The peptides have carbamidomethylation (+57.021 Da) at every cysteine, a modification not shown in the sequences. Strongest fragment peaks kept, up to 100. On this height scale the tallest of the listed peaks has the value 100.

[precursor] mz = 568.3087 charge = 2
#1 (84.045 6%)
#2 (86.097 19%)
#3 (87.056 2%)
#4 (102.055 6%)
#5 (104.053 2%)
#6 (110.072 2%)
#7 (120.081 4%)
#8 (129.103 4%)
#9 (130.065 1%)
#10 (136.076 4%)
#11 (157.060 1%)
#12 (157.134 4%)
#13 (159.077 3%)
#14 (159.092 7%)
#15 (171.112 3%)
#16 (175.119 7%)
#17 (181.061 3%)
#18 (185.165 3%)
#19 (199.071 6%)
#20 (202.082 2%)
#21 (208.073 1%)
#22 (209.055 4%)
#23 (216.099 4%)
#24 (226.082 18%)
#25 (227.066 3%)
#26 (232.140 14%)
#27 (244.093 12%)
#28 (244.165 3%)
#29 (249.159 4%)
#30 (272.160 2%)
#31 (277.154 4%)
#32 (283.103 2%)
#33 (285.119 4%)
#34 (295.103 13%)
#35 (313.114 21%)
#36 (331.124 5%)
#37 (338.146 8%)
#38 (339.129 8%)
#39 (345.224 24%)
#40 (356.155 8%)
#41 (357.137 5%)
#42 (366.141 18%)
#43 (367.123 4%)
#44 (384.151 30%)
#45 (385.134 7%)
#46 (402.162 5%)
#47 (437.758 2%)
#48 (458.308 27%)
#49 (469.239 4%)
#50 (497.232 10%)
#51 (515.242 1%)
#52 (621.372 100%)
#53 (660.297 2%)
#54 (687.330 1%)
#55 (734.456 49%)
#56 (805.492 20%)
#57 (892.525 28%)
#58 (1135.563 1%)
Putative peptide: ENSAIYILGR 0.99
Monoisotopic mass: 1134.6033 Da | Mass error: -0.4 ppm | Bonds covered: 8 of 9 | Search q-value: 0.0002 | Precursor neutral mass: 1134.603 Da | Order not fixed by the main ion series: E1-N2
Fragment ions: 175.119 [y1] | 232.140 [y2] | 345.224 [y3] | 458.308 [y4] | 621.372 [y5] | 734.456 [y6] | 805.492 [y7] | 892.525 [y8] | 244.093 [b2] | 331.124 [b3] | 402.162 [b4] | 515.242 [b5] | 437.758 [y8-H2O++] | 226.082 [b2-H2O] | 227.066 [b2-NH3] | 313.114 [b3-H2O] | 384.151 [b4-H2O] | 385.134 [b4-NH3] | 497.232 [b5-H2O] | 660.297 [b6-H2O] | 102.055 [a1] | 216.099 [a2] | 159.077 [int(SA)] | 171.112 [int(LG)] | 202.082 [int(NS)] | 249.159 [int(IY-CO)] | 272.160 [int(SAI)] | 277.154 [int(IY)] | 84.045 [imm E-H2O] | 86.097 [imm L/I] | 87.056 [imm N] | 136.076 [imm Y]

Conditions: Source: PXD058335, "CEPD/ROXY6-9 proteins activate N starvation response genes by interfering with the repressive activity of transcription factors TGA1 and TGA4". Taxonomy: Arabidopsis thaliana. Recorded for this sample: strain: Col-0; material: root; treatment: biotin 150 µM, 1 h; extract: streptavidin pull-down of biotinylated proteins. Digest: trypsin. Instrument: Q Exactive HF. Processing: isotope clusters collapsed and converted to charge 1; other peaks left as measured.